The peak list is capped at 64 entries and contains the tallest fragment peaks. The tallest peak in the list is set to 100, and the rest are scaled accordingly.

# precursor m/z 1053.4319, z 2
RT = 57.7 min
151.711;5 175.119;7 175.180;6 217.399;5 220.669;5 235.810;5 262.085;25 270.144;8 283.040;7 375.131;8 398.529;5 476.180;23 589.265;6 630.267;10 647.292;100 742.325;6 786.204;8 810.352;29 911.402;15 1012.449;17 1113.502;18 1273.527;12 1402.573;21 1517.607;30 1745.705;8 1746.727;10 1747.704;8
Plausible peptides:
#1 TC[+57.0215]VDIDEC[+57.0215]TTTYPC[+57.0215]SQR (99%)
PTMs: carbamidomethylation on C2, carbamidomethylation on C8 and carbamidomethylation on C14
Chemical formula: C83H132N24O34S3
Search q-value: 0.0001
Organism: Sparus aurata
Precursor neutral mass: 2104.849 Da
Identified fragments: y1 = 175.119 | b2 = 262.085 | internal C[+57.0215]VD = 375.131 | b4 = 476.180 | b5 = 589.265 | y5-17 = 630.267 | y5 = 647.292 | y6 = 810.352 | y7 = 911.402 | y8 = 1012.449 | y9 = 1113.502 | y10 = 1273.527 | y11 = 1402.573 | y12 = 1517.607 | y14 = 1745.705

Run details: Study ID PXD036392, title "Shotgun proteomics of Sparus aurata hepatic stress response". This sample is of Sparus aurata origin. Conditions of this sample: material: liver; trial: net handling; time: 45 days. Enzyme used for proteolysis: trypsin. For these measurements the instrument was Q Exactive.